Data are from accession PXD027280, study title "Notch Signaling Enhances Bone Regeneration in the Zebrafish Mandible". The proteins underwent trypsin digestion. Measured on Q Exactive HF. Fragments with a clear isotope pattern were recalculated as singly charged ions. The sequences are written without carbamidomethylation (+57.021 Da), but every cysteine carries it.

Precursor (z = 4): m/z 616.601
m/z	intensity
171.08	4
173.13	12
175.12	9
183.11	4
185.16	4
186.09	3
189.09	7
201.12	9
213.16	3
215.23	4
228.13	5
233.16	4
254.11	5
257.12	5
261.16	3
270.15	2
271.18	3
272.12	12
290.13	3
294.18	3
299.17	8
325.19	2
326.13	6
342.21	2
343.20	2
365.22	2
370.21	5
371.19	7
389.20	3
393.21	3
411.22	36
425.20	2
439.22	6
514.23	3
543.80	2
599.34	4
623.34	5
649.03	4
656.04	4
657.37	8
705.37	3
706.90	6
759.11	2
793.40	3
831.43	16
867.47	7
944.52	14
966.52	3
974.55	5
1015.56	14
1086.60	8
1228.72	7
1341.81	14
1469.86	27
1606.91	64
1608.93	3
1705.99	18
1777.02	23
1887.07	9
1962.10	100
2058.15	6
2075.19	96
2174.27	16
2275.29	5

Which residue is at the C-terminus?
Residue: arginine (R).

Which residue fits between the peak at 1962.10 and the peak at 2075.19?
Between the peaks lies a gap of 113.09, matching leucine or isoleucine (L/I), for which the residue mass is 113.08.

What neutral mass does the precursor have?
Take the m/z, subtract 1.00728, multiply what remains by 4, and you get 2462.375 Da.

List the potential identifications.
TSTVIGQAVHQLLLIQAFRPDR
ID confidence: very high, 99%

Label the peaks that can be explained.
y1 at 175.12, y10 at 1228.72, y11 at 1341.81, y12 at 1469.86, y13 at 1606.91, y14 at 1705.99, y15 at 1777.02, y17 at 1962.10, y18 at 2075.19, y20 at 2275.29, y20+++ at 759.11, b2 at 189.09, b3 at 290.13, b4 at 389.20, b20 at 2174.27, y16-H2O at 1887.07, y16-NH3++ at 944.52, y18-NH3 at 2058.15, b2-H2O at 171.08, b3-H2O at 272.12, b4-H2O at 371.19, TV-CO internal at 173.13, TV-H2O internal at 183.11, VI-CO internal at 185.16, GQ internal at 186.09, TV internal at 201.12, VI internal at 213.16, GQA internal at 257.12, IGQ internal at 299.17, IGQA internal at 370.21

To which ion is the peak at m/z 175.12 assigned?
The peak at m/z 175.12 belongs to y1, i.e. the last residue (R), charge 1+.

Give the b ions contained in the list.
b2, b3, b4 and b20.